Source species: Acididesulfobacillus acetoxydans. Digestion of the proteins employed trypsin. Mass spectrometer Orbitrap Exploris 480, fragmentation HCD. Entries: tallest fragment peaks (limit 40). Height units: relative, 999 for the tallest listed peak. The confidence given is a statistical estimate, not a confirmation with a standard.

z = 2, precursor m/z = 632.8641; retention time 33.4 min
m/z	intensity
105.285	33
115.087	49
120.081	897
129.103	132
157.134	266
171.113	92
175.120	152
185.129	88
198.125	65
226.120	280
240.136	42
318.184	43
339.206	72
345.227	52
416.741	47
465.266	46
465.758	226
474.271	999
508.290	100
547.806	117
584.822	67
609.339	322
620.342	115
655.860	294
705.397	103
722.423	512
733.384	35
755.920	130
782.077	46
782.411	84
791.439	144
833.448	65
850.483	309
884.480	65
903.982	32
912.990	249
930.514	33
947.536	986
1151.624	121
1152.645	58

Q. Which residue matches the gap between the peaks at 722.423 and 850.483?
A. The gap equals 128.060 and corresponds to glutamine (Q), which has a residue mass of 128.059.

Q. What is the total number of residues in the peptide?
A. Residue count: 11.

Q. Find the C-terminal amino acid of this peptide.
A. Arginine, written R.

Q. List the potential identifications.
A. LGFPQLTYGIR
Reliability: confident

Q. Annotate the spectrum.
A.
ion	m/z
y8 2+	474.271
y8	947.536
immonium F	120.081
y6	722.423
y5	609.339
y7	850.483
int. PQ	226.120
y8-NH3 2+	465.758
y1	175.120
y10	1151.624
y9 2+	547.806
y6-NH3	705.397
y4	508.290
b2	171.113
int. PQL	339.206
y7-NH3	833.448
int. PQ-CO	198.125
y3	345.227
y7-H2O 2+	416.741
y8-H2O 2+	465.266
b3	318.184
y8-NH3	930.514

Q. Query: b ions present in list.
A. b2 and b3.

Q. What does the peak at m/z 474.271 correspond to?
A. m/z 474.271: y8 2+, the last 8 residues (PQLTYGIR), charge 2+.